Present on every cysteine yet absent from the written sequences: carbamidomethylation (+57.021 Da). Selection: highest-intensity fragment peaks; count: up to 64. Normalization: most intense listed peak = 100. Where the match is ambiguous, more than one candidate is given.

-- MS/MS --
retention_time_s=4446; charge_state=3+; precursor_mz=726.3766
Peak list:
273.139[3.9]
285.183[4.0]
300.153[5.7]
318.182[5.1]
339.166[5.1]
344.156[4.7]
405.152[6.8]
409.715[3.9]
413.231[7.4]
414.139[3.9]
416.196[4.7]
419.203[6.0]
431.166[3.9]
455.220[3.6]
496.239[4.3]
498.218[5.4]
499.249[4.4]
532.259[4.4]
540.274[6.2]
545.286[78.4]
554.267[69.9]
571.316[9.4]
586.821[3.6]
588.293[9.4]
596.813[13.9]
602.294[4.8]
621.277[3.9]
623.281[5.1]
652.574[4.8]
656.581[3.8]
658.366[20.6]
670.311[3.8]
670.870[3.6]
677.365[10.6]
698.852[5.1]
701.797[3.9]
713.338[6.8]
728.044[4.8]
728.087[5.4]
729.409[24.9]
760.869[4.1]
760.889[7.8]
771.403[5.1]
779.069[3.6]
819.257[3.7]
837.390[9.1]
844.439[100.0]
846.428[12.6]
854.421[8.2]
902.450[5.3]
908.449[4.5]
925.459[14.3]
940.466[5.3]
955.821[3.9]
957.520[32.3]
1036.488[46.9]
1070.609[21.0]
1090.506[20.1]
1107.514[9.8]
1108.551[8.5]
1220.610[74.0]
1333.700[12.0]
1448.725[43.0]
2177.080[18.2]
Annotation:
y5	545.29
y6	658.37
y7	729.41
y8	844.44
y9	957.52
y10	1070.61
y11²⁺	571.32
y13²⁺	670.87
b5	677.37
b6	837.39
b6²⁺	419.20
b7	908.45
b8	1036.49
b9	1107.51
b9²⁺	554.27
b10	1220.61
b11	1333.70
b12	1448.73
b9-NH3	1090.51
b10-NH3²⁺	602.29
int(IDA)	300.15
int(CAQA)	431.17
Top candidate: LYRPFCAQALIDAIPDSVK (very high, 99%)
Mods: only the fixed ones
Formula: C99H157N25O28S
Calculated monoisotopic mass: 2176.1351 Da
Error: -12.4 ppm
Explained intensity: 71%
Bonds covered: 10 of 18
Measured neutral mass: 2176.108 Da
Stretches of unproven order: L1-F5, P15-K19

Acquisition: Protease used: trypsin.